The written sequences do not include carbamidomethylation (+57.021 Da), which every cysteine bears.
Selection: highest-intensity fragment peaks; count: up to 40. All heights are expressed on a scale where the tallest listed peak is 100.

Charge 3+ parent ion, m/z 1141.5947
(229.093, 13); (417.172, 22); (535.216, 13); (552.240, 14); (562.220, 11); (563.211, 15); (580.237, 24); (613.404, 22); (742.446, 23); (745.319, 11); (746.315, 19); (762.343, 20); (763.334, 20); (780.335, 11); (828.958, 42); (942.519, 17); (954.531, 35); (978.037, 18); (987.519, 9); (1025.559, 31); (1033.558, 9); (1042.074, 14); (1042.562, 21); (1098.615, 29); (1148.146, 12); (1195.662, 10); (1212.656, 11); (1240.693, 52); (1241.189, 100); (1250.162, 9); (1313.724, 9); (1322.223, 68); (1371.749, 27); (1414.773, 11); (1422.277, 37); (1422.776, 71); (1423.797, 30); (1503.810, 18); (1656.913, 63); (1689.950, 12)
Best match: TSNNYTVYGQVLQAGGIPHNLGIAPDEPQKLK 0.99
Chemical formula: C152H240N42O48
Error: -0.2 ppm
Matched intensity: 84%
Cleavages seen: 17 of 31
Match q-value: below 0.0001
Source protein: Molybdopterin molybdenumtransferase (moeA1, O66448)
Residues: 201-232
Organism: Aquifex aeolicus
Peak annotations:
- int NN, 229.093
- b4+, 417.172
- a5+, 552.240
- b5-H2O+, 562.220
- b5-NH3+, 563.211
- b5+, 580.237
- y5+, 613.404
- y6+, 742.446
- b7-H2O+, 762.343
- b7-NH3+, 763.334
- y15++, 828.958
- y18++, 942.519
- y8+, 954.531
- y19++, 978.037
- y9+, 1025.559
- y20-NH3++, 1033.558
- y20++, 1042.074
- y21++, 1098.615
- y22++, 1148.146
- y11+, 1195.662
- y24++, 1240.693
- y24++ 13C, 1241.189
- y25-NH3++, 1313.724
- y25++, 1322.223
- y26++, 1371.749
- y27++, 1422.277
- y13+, 1422.776
- y28++, 1503.810
- y15+, 1656.913

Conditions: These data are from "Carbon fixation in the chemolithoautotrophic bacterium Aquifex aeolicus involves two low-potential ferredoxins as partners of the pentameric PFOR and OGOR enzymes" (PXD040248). Sample organism: Aquifex aeolicus. Enzyme used for proteolysis: trypsin. Peptides were fragmented with HCD and the spectra were recorded on Q Exactive.